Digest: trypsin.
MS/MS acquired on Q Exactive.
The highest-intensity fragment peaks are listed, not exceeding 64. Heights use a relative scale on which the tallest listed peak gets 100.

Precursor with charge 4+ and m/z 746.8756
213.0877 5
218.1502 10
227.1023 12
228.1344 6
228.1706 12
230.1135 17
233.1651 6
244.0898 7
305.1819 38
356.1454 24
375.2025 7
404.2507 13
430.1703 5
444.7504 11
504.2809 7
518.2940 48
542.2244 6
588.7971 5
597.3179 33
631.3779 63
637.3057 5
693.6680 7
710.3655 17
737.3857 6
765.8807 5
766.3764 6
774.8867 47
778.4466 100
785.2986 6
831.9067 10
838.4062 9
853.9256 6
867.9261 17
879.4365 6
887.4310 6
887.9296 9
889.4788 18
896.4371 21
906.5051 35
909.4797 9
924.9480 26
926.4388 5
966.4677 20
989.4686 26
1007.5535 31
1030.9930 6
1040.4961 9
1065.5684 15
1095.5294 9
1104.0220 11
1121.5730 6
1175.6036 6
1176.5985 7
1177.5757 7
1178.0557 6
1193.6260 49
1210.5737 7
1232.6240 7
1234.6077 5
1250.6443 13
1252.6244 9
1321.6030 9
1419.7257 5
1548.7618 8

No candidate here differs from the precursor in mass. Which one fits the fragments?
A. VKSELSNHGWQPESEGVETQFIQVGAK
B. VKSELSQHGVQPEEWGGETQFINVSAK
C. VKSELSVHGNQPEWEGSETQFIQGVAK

The answer is VKSELSQHGVQPEEWGGETQFINVSAK, option B. Matched b and y ions by option: 3 for A, 25 for B and 4 for C.

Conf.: almost certain
Fragment assignments: 218.1502 is y2 | 227.1023 is int(PE) | 228.1344 is int(VQ) | 228.1706 is b2 | 230.1135 is int(TQ) | 244.0898 is int(GGE) | 305.1819 is y3 | 356.1454 is int(PEE) | 375.2025 is int(FIN) | 404.2507 is y4 | 430.1703 is int(EWGG) | 444.7504 is y8-18(2+) | 504.2809 is y9(2+) | 518.2940 is y5 | 542.2244 is int(PEEW) | 597.3179 is b11(2+) | 631.3779 is y6 | 693.6680 is b19(3+) | 710.3655 is b13(2+) | 765.8807 is b14-18(2+) | 766.3764 is b14-17(2+) | 774.8867 is b14(2+) | 778.4466 is y7 | 867.9261 is b15(2+) | 887.4310 is b16-18(2+) | 887.9296 is b16-17(2+) | 889.4788 is y8-17 | 896.4371 is b16(2+) | 906.5051 is y8 | 909.4797 is b8 | 924.9480 is b17(2+) | 989.4686 is b18(2+) | 1007.5535 is y9 | 1030.9930 is b19-18(2+) | 1065.5684 is b10 | 1104.0220 is b20(2+) | 1176.5985 is b11-17 | 1193.6260 is b11 | 1232.6240 is y12-18 | 1250.6443 is y12 | 1419.7257 is b13 | 1548.7618 is b14